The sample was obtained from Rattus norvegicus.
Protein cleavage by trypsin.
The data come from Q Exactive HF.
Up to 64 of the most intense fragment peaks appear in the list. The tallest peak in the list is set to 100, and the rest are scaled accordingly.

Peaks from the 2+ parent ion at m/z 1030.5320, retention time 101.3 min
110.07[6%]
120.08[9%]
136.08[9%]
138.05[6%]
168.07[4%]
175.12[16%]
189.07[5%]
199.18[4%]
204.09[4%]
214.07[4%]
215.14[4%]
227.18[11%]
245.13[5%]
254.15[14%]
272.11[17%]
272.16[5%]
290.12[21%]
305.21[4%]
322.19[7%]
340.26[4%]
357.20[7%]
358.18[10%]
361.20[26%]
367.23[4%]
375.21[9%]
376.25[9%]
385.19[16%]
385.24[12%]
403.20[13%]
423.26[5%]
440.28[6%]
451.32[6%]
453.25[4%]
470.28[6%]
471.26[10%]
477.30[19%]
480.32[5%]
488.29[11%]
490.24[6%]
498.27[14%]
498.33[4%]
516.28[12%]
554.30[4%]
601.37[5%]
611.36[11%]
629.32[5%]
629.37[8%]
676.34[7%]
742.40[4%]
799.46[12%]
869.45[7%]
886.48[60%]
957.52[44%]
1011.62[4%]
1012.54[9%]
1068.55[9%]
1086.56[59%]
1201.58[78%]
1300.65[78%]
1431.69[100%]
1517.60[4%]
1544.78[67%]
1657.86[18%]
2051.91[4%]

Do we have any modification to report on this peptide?
The answer is no.

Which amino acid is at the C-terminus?
R = arginine.

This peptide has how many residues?
Peptide length = 18 residues.

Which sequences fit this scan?
  MGTLLLMVDEAPLSVEWR	99%

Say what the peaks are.
175.12  y1
189.07  b2
199.18  internal-LL-28
215.14  internal-TL
227.18  internal-LL
245.13  internal-LM
254.15  internal-GTL-18
272.11  b3-18
272.16  internal-GTL
290.12  b3
340.26  internal-LLL
361.20  y2
375.21  a4
385.19  b4-18
385.24  internal-GTLL
403.20  b4
488.29  a5
490.24  y3
498.27  b5-18
516.28  b5
601.37  a6
611.36  b6-18
629.37  b6
676.34  y5
742.40  b7-18
869.45  y7-17
886.48  y7
957.52  y8
1068.55  y9-18
1086.56  y9
1201.58  y10
1300.65  y11
1431.69  y12
1544.78  y13
1657.86  y14

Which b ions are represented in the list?
b2, b3, b4, b5 and b6.

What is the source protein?
Geranylgeranyl transferase type-2 subunit alpha (Rabggta, Q08602), residues 271 to 288.

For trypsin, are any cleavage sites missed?
No.

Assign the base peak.
m/z 1431.69 corresponds to y12, i.e. the last 12 residues (MVDEAPLSVEWR), charge 1+.